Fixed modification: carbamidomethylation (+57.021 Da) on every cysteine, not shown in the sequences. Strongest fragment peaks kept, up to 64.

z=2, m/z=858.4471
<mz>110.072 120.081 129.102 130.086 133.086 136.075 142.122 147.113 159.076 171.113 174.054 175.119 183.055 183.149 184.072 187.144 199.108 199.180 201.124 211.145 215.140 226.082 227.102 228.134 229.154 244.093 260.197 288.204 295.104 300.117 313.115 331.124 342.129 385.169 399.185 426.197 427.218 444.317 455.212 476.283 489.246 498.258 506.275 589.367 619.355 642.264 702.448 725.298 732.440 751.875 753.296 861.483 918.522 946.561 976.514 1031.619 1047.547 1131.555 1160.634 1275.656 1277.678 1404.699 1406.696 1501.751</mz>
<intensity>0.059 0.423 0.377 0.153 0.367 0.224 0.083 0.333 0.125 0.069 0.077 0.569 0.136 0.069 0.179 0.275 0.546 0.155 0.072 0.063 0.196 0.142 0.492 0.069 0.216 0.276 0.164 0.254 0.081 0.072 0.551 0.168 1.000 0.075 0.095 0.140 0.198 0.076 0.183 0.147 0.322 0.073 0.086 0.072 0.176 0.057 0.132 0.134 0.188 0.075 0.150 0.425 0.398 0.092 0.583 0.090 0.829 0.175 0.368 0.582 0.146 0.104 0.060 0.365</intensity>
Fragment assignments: 175.119 y1 +R, 288.204 y2 +L, 506.275 y3 +W[Dioxidation], 619.355 y4 +L, 732.440 y5 +L, 861.483 y6 +E, 976.514 y7 +D, 1047.547 y8 +A, 1160.634 y9 +L, 1275.656 y10 +D, 1404.699 y11 +E, 1501.751 y12 +P, 215.140 b2 +IT, 489.246 y3-17, 187.144 a2, 342.129 PED internal, 455.212 PEDL internal
Potential peptides: {"ITPEDLADELLW[Dioxidation]LR": "highly likely, 90%"}
PTMs: dioxidation on W12
Elemental formula: C77H122N18O26
Bonds covered: 12 of 13
Neutral mass: 1714.880 Da

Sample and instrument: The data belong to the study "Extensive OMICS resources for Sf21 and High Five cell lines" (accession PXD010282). The study covers Spodoptera frugiperda and Trichoplusia ni. Sample details: strain: Sf21; material: cells; extract: tryptic peptides, high pH reversed-phase prefractionated; method: MaxQuant Andromeda peak list, HCD FTMS. Protease used: trypsin. Where isotope peaks gave a fragment's charge, it was converted to its singly charged m/z.